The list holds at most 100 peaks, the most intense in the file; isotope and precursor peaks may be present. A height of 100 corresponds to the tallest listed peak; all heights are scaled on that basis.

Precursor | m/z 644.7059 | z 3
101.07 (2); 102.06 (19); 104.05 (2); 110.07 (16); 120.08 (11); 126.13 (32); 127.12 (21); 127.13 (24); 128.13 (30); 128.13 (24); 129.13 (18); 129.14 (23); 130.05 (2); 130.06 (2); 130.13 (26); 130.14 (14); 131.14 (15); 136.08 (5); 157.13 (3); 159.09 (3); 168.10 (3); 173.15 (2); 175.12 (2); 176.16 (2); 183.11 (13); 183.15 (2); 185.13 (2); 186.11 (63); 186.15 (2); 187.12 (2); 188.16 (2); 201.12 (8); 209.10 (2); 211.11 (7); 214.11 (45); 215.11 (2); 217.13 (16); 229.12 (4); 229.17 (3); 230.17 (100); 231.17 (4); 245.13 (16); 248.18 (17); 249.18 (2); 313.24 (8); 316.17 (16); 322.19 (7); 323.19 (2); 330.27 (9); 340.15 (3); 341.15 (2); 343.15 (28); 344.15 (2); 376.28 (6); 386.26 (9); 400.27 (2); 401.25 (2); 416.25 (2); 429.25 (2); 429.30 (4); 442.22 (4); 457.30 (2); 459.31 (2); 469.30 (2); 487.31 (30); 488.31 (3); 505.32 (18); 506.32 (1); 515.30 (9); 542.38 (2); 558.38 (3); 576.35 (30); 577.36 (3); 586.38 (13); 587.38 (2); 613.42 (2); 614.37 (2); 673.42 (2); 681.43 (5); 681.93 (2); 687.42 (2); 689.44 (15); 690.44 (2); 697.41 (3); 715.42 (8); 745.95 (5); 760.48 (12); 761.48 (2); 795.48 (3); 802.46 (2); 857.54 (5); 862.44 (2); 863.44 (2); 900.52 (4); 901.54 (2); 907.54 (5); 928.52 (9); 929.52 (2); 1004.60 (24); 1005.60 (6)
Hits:
1) (+229.16)-IEVEK(+100.02)PFAIAK(+229.16)E [90%]
Modifications: a TMT 6/10/11-plex tag on the N-terminus, succinylation on K5 and a TMT 6/10/11-plex tag on K11
Formula: C84[13C]8H148N16[15N]2O26
Precursor error: -3.2 ppm
Share of listed intensity explained: 57%
Backbone bonds with an ion: 6 of 11
Source protein: Peptidyl-prolyl cis-trans isomerase B (Ppib, P24369)
Location: 205-216
Taxon: Mus musculus
Peak annotations: 230.17 cleaved tag, 126.13 tag reporter, 576.35 y3, 128.13 tag reporter, 487.31 y2-H2O, 130.13 tag reporter, 128.13 tag reporter, 127.13 tag reporter, 1004.60 y7, 129.14 tag reporter, 127.12 tag reporter, 102.06 immonium E, 129.13 tag reporter, 505.32 y2, 316.17 PFA internal, 689.44 y4, 131.14 tag reporter, 130.14 tag reporter, 760.48 y5, 120.08 immonium F, 928.52 b5, 1005.60 y7 iso1, 857.54 PFAIAK(+229.16) internal, 907.54 y6, 231.17 cleaved tag iso1, 900.52 a5, 488.31 y2-H2O iso1, 577.36 y3 iso1, 761.48 y5 iso1, 542.38 IAK(+229.16) internal, 690.44 y4 iso1, 929.52 b5 iso1, 613.42 AIAK(+229.16) internal, 429.25 PFAI internal, 130.05 y1-H2O, 506.32 y2 iso1

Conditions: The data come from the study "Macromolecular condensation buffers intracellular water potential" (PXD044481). The analysed material came from Mus musculus. The sample: material: primary lung fibroblasts; tmt channels: control, hypoosmotic, hyperosmotic, low temperature, high temperature (duplicates) mixed in one run. Enzymatic digestion was performed using trypsin. Setup: Q Exactive, HCD.